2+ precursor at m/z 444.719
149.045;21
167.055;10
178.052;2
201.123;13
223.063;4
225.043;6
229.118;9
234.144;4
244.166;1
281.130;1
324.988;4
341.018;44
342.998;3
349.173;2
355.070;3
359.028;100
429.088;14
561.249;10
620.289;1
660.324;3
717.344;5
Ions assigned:
201.123 a2
561.249 y5
229.118 b2
234.144 y2
660.324 y6
349.173 y3
281.130 y5^2
Shortlist:
1. DLVPDN[Deamidated]SK [75%]
2. anything else [25%]
Measured neutral mass: 887.423 Da

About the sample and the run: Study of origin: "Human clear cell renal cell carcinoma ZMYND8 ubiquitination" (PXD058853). The sample under study is from Homo sapiens. Sample conditions: strain: HEK293T; material: cell lysate immunoprecipitate; genotype: overexpression of tagged ZMYND8, ubiquitin and SPOP. Digestion of the proteins employed trypsin. Acquired on LTQ Orbitrap Elite. Multiply charged fragments may be listed at their singly charged m/z, since the data were charge-deconvoluted.